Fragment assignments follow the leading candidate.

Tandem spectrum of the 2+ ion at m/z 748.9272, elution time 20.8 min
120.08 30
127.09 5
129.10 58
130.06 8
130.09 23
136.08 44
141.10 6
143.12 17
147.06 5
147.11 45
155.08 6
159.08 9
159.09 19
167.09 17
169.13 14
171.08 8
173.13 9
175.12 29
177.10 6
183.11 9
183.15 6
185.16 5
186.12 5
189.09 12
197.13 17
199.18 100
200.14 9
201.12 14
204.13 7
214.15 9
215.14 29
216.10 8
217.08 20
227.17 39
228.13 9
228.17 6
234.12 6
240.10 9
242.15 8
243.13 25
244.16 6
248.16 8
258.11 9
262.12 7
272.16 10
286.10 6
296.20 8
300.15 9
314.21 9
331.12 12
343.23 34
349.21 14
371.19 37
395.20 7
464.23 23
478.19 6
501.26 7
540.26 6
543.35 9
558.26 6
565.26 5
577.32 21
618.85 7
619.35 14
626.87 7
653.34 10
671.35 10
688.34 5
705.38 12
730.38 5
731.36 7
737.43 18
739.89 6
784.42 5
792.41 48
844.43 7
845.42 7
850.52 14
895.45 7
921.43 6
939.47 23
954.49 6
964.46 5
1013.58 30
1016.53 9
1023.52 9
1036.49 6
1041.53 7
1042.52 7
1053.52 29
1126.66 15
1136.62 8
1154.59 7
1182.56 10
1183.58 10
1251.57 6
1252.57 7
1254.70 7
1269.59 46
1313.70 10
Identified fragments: 129.10 = y1-H2O+ | 130.09 = y1-NH3+ | 136.08 = imm. Y | 147.11 = y1+ | 215.14 = a2+ | 243.13 = b2+ | 343.23 = y3+ | 371.19 = b3+ | 543.35 = y5+ | 558.26 = int YLH[+57.0215]S | 618.85 = y10-H2O++ | 619.35 = y10-NH3++ | 737.43 = y6+ | 850.52 = y7+ | 954.49 = b7+ | 1013.58 = y8+ | 1023.52 = b8-H2O+ | 1041.53 = b8+ | 1042.52 = b8+ M+1 | 1126.66 = y9+ | 1136.62 = b9-H2O+ | 1254.70 = y10+
Best match: IEQIYLH[+57.0215]SLPVK 60% / LEQIYLH[+57.0215]SLPVK 25%

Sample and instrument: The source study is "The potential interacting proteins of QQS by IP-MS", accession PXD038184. Material from Arabidopsis thaliana was analysed. Experimental condition: material: anthers; time: flower stage 12-15; extract: immunoprecipitate. The proteins underwent trypsin digestion. Fragmentation was carried out by HCD, with LTQ as the instrument.